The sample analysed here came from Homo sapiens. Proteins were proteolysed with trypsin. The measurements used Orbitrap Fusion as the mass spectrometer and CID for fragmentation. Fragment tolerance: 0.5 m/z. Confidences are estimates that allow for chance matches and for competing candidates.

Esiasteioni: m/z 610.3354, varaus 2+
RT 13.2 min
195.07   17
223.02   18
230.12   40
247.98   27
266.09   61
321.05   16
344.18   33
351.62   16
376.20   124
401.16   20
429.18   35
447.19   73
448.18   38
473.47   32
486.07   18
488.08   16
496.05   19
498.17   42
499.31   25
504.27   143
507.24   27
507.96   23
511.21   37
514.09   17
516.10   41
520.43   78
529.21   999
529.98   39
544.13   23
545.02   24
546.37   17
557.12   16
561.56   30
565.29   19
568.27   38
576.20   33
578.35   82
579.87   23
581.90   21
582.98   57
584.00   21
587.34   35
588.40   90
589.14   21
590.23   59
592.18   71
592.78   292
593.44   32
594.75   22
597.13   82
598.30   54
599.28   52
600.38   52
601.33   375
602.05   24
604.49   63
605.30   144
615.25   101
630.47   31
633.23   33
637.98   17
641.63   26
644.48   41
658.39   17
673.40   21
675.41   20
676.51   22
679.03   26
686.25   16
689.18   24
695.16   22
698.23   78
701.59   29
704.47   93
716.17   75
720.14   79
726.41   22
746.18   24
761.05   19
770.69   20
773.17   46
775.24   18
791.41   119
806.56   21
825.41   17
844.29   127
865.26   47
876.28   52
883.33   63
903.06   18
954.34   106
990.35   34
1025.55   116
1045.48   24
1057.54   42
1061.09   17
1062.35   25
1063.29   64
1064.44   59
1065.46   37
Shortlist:
#1 GHAYSVTGAK[TMT6plex] (almost certain, 99%)
Modifications: a TMT 6/10/11-plex tag on K10; Formula: C51[13C]4H87N14[15N]O16; Error: +0.2 ppm; Matched intensity: 34%; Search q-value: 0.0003; Protein match: Calpain-1 catalytic subunit (CAPN1, P07384); Species: Homo sapiens; Measured neutral mass: 1218.656 Da; Stretches of unproven order: G1-H2
Peak labels:
ion	m/z
b3-H2O+	247.98
b3+	266.09
y1+	376.20
y2+	447.19
b5-H2O+	498.17
y3+	504.27
b5+	516.10
y4-H2O+	587.34
b6-H2O+	597.13
precursor-H2O++	601.33
y4+	605.30
b6+	615.25
b7-H2O+	698.23
y5+	704.47
b7+	716.17
y6+	791.41
b9+	844.29
y7+	954.34
y8+	1025.55